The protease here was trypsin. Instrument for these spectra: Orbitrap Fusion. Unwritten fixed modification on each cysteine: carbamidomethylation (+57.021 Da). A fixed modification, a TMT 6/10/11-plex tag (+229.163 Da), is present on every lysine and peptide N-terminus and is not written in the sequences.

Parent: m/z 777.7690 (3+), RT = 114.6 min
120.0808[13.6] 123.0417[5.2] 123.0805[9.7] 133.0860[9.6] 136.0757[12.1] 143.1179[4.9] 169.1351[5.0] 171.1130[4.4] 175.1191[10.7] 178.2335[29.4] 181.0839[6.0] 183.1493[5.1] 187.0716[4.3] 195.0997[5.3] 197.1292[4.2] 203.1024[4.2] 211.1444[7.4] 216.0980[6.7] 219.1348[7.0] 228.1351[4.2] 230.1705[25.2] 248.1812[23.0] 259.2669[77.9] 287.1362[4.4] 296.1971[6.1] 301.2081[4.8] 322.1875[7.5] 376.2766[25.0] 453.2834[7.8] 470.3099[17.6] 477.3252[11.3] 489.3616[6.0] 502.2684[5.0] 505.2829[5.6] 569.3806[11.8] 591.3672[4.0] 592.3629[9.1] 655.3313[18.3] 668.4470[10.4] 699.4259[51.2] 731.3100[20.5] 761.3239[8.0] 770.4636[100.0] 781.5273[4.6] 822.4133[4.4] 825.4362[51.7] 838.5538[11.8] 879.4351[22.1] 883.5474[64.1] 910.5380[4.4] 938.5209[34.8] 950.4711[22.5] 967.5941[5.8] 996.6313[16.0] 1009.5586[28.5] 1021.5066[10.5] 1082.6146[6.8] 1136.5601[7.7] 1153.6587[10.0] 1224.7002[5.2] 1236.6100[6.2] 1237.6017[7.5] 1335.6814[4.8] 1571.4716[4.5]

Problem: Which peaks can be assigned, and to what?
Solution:
175.1191 y_1 +R
322.1875 y_2 +F
822.4133 y_7
879.4351 y_8 +G
950.4711 y_9 +A
1021.5066 y_10 +A
1236.6100 y_12 +TN
301.2081 b_1 +A
699.4259 b_5
770.4636 b_6 +A
883.5474 b_7 +L
996.6313 b_8 +I
287.1362 internal-TNA
120.0808 F immonium
230.1705 intact tag

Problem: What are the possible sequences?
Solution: ALGVEALIVTNAAGGVNTEFR, confident
Likely also present: FYDIGIAVAADEGLVVPVVR [z=3] - y_4 470.3099, y_5 569.3806, b_3 655.3313, y_6 668.4470, y_7 781.5273, b_5 825.4362, y_8 838.5538, b_6 938.5209, y_9 967.5941, b_7 1009.5586, y_11 1153.6587, y_12 1224.7002